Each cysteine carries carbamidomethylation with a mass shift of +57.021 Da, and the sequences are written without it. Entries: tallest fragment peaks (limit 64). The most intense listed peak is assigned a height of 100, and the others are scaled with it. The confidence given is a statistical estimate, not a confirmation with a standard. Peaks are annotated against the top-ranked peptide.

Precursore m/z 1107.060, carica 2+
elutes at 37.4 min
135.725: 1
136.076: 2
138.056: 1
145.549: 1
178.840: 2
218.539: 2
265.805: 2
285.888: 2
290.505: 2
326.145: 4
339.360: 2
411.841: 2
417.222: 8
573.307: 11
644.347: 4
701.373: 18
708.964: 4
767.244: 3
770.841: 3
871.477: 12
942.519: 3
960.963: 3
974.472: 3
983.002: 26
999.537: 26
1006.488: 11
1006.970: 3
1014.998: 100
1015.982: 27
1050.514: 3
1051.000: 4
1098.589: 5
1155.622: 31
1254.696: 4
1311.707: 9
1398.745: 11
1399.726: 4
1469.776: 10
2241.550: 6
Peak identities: 417.222 = y3 +NQR, 573.307 = y5 +GV, 644.347 = y6 +A, 701.373 = y7 +G, 871.477 = y9 +GL, 942.519 = y10 +A, 999.537 = y11 +G, 1098.589 = y12 +V, 1155.622 = y13 +G, 1254.696 = y14 +V, 1311.707 = y15 +G, 1398.745 = y16 +S, 1469.776 = y17 +A, 1014.998 = y23^2, 1050.514 = y24^2 +A, 983.002 = y23-CH4SO^2, 1006.488 = y23-NH3^2, 326.145 = internal-PGGN
Sequence: LAPGGNSM(+15.99)ASGVGVGAGLGAGVNQR (almost certain, 99%)
PTMs: oxidation on M8
Molecular formula: C90H153N31O32S
Calculated monoisotopic mass: 2212.1019 Da
Bond coverage: 15 of 24
From protein: Transcription factor SOX-2 (SOX2, P48431)
Location: 132-156
Precursor neutral mass: 2212.105 Da
Order not shown by the fragments: P3-M8, G17-L18, G21-V22, N23-R25

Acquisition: Sample: Homo sapiens. Fragmentation = HCD.